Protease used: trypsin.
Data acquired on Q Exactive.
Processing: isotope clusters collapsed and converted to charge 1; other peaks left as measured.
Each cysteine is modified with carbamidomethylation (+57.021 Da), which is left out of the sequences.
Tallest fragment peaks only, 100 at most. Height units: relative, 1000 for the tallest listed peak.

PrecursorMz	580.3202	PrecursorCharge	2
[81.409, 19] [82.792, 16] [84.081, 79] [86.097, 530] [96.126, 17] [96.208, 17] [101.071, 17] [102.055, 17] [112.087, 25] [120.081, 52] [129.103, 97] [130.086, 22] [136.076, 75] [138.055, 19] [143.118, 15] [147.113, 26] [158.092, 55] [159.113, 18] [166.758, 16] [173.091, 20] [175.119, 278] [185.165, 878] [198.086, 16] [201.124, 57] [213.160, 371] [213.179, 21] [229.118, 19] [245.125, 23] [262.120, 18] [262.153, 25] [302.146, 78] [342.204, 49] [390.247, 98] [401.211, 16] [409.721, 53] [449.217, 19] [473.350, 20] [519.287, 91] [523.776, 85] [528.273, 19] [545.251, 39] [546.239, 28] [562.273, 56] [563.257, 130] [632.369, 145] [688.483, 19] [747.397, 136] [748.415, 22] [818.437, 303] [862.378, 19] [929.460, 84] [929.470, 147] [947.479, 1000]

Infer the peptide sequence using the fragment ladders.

The precursor m/z of 580.3202 at charge 2+ translates to a neutral mass of 1158.626 Da.

y ladder, read from the C-terminal end, beginning with water plus a proton (19.018):
y1 175.119: +156.101 = R
y3 390.247: +215.128 = a gap (could be K + S, in either order)
y4 519.287: +129.040 = E
y5 632.369: +113.082 = L/I
y6 747.397: +115.028 = D
y7 818.437: +71.040 = A
y8 947.479: +129.042 = E
What is left from the last y ion to MH+: 212.15 = a gap (could be L/I + V, in either order)

b ladder, starting at 1.007 for a proton, read from the N-terminus:
b2 213.160: +212.153 = a gap (could be L/I + V, in either order)
b3 342.204: +129.044 = E
b? 528.273: +186.069 = a gap (could be W, or A + D, or E + G, in either order)

These steps get as far as <212.153>EADLE<215.128>R, leaving the gaps open. Each L may be isoleucine.

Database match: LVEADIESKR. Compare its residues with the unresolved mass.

212.153: LV, 212.152 by calculation
215.128: SK, 215.127 by calculation
Total: 1158.624 Da calculated, 1158.626 Da from the precursor.

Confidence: near certain
Interpreted peaks: imm. K-NH3 at 84.081 | imm. L/I at 86.097 | imm. E at 102.055 | imm. R-NH3 at 112.087 | y1-NH3 at 158.092 | y1 at 175.119 | a2 at 185.165 | int(VE-CO) at 201.124 | b2 at 213.160 | int(VE) at 229.118 | b3 at 342.204 | y3 at 390.247 | y7-NH3^2 at 401.211 | y7^2 at 409.721 | y4 at 519.287 | y9^2 at 523.776 | b5 at 528.273 | y5 at 632.369 | y6 at 747.397 | y7 at 818.437 | y8-H2O at 929.470 | y8 at 947.479